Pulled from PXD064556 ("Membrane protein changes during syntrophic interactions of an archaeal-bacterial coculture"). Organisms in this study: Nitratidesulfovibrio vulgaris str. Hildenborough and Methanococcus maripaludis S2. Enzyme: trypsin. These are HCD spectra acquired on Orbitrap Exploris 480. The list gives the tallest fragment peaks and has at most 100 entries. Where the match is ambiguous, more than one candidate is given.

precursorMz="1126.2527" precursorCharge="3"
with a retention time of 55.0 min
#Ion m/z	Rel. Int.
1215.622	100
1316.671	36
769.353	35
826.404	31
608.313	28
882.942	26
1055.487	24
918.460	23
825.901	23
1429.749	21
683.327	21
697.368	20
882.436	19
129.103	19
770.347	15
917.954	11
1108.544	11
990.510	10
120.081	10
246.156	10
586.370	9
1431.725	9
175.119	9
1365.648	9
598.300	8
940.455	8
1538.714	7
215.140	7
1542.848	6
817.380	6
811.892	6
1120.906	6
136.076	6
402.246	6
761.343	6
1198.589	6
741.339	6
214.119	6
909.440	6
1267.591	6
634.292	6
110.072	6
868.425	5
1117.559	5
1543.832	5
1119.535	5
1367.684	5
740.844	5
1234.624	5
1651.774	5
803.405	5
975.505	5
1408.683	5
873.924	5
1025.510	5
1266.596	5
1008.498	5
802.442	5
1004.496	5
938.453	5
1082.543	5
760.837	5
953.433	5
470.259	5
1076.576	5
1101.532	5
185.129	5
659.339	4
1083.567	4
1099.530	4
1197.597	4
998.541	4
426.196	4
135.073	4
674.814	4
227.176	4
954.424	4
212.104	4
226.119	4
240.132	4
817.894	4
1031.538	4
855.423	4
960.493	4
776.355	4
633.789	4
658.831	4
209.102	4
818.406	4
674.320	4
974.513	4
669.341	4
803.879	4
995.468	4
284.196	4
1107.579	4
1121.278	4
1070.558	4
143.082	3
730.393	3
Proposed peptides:
1. HAFELVENDPNVDGLLAILTPQGMTDALGVAR (confidence 0.99)
Mods: none | Formula: C148H238N40O48S | Calculated mass: 3375.7133 Da | Source protein: acetate--CoA ligase (ADP-forming) (acd, Q6M0L7) | Protein's organism: Methanococcus maripaludis | Measured neutral mass: 3375.736 Da | Order not fixed by the main ion series: H1-A2, F3-L5, P10-N11, P21-Q22, G23-M24, T25-D26, G29-V30
Peak annotations:
- 1215.62: y12
- 1316.67: y13
- 769.35: b14(2+)
- 826.40: b7
- 608.31: y12(2+)
- 882.94: b16(2+) isotope
- 1055.49: b9
- 918.46: b17(2+) isotope
- 825.90: b15(2+)
- 1429.75: y14
- 683.33: b12(2+)
- 697.37: b6
- 882.44: b16(2+)
- 917.95: b17(2+)
- 990.51: y10
- 120.08: Imm-F
- 246.16: y2
- 586.37: y6
- 1431.73: b27(2+)
- 175.12: y1
- 1365.65: b12
- 598.30: b5
- 940.46: b8
- 215.14: int. LT
- 1542.85: y15
- 817.38: b15-NH3(2+)
- 402.25: y4
- 761.34: b14-NH3(2+) isotope
- 1198.59: y12-NH3
- 741.34: b13(2+) isotope
- 214.12: int. NV
- 909.44: b17-NH3(2+)
- 1267.59: b11 isotope
- 634.29: b11(2+) isotope
- 110.07: Imm-H
- 740.84: b13(2+)
- 873.92: b16-NH3(2+)
- 1266.60: b11
- 802.44: y8
- 760.84: b14-NH3(2+)
- 1101.53: y11-NH3
- 185.13: int. LA
- 659.34: y13(2+) isotope
- 1197.60: y12-H2O
- 674.81: b12-NH3(2+)
- 227.18: int. LL
- 212.10: int. PN
- 226.12: int. PQ
- 633.79: b11(2+)
- 658.83: y13(2+)
- 209.10: b2
- 674.32: b12-H2O(2+)
- 974.51: b18(2+)
- 284.20: int. GLL